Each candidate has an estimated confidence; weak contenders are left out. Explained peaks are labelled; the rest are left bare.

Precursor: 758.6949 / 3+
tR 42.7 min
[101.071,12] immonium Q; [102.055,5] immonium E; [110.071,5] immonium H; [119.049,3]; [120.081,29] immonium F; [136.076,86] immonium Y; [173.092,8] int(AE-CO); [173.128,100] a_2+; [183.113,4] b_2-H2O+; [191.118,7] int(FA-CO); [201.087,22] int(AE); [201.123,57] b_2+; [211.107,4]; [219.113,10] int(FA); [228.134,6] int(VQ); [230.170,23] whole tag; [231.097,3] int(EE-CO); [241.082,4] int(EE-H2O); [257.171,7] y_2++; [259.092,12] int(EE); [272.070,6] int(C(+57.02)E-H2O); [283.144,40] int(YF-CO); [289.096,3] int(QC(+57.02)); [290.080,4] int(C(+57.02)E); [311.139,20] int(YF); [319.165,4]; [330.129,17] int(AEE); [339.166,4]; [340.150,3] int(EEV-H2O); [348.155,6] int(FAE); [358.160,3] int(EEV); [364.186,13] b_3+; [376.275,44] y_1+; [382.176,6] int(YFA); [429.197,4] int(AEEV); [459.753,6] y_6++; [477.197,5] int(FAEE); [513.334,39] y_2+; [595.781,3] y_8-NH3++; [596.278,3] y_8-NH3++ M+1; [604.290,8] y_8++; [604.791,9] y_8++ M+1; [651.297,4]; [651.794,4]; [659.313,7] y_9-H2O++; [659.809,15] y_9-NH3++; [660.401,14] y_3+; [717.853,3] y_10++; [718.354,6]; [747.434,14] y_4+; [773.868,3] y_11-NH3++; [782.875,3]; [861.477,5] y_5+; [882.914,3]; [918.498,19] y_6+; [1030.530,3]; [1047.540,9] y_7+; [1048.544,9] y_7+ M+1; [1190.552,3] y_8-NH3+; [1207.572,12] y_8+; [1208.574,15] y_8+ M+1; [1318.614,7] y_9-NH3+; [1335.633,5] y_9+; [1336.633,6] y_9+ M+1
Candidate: TVYFAEEVQC(+57.02)EGNSFHK(+229.16) (99%)
Modified residues: carbamidomethylation on C10 and a TMT 6/10/11-plex tag on K17
Elemental formula: C98[13C]4H149N24[15N]O32S
Precursor mass error: +0.1 ppm
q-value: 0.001
Precursor neutral mass: 2273.063 Da
Residues the ladder does not order: T1-V2, F4-E7

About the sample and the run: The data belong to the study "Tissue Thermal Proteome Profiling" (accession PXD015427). organism=Rattus norvegicus. The enzyme used for digestion was trypsin. Spectra from Q Exactive, fragmentation method HCD.